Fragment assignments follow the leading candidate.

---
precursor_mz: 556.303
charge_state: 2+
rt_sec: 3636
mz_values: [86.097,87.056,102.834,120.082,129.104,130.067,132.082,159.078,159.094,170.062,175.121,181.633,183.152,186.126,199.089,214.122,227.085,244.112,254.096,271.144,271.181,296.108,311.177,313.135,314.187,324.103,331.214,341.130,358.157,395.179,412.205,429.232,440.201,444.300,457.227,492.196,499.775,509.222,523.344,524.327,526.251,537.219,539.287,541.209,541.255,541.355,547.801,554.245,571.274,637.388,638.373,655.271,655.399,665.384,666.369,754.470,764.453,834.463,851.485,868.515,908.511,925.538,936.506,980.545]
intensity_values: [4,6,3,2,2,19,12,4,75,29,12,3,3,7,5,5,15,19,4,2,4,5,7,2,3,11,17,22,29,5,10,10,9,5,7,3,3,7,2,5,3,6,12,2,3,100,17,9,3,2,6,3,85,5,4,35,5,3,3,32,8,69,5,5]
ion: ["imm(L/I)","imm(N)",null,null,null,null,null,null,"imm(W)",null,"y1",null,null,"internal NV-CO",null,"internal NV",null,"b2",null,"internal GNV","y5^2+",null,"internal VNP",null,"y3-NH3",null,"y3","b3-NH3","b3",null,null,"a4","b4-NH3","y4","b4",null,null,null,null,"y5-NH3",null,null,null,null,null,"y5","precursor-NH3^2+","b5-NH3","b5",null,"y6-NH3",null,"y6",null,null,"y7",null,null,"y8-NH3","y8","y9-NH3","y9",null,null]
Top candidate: WGNVNPIGVR
P(correct): 99%
Mods: none | Formula: C50H78N16O13 | Matched intensity: 75% | Bond coverage: 8 of 9 | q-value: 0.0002

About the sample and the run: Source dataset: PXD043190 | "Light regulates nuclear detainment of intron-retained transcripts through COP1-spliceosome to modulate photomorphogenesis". Material from Arabidopsis thaliana was analysed. Conditions of this sample: genotype: DCS2 overexpression (YFP tag); treatment: immunoprecipitation bait DCS2 (YFP tag). Digestion was done with trypsin. Acquisition details: instrument Orbitrap Fusion, fragmentation HCD.